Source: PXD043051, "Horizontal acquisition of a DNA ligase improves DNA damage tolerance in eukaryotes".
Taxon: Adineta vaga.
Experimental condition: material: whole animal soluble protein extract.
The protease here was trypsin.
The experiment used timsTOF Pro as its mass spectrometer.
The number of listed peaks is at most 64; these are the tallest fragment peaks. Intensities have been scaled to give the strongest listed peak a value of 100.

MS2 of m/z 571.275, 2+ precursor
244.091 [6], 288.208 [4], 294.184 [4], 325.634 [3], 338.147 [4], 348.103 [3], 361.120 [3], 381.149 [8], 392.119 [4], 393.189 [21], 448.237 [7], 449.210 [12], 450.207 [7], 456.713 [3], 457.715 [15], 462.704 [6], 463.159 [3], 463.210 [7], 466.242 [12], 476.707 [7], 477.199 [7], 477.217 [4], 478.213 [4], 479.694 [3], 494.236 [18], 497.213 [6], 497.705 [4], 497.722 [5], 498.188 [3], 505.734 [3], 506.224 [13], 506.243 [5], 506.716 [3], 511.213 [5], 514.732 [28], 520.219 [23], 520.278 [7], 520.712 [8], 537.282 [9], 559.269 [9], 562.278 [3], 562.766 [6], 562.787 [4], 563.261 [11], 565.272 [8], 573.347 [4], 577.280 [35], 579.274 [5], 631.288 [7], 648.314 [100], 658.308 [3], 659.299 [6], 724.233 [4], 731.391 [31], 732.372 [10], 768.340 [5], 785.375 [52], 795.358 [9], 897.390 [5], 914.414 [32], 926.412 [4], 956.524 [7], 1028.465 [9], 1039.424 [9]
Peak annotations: 244.091 internal NE, 288.208 y2, 338.147 internal EHA, 361.120 internal AEC(+57.02), 393.189 y6²⁺, 448.237 y3, 457.715 y7²⁺, 466.242 a4, 477.217 b4-NH3, 494.236 b4, 505.734 y8-H2O²⁺, 506.224 y8-NH3²⁺, 514.732 y8²⁺, 537.282 a5, 559.269 y4-H2O, 562.278 precursor-H2O²⁺, 562.766 precursor-NH3²⁺, 565.272 b5, 577.280 y4, 631.288 y5-NH3, 648.314 y5, 768.340 y6-NH3, 785.375 y6, 897.390 y7-NH3, 914.414 y7, 1028.465 y8
Candidates:
1. LNEHAEC(+57.02)IR | 99%
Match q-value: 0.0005
Neutral mass: 1140.535 Da
Residues whose order the peaks leave open: I8-R9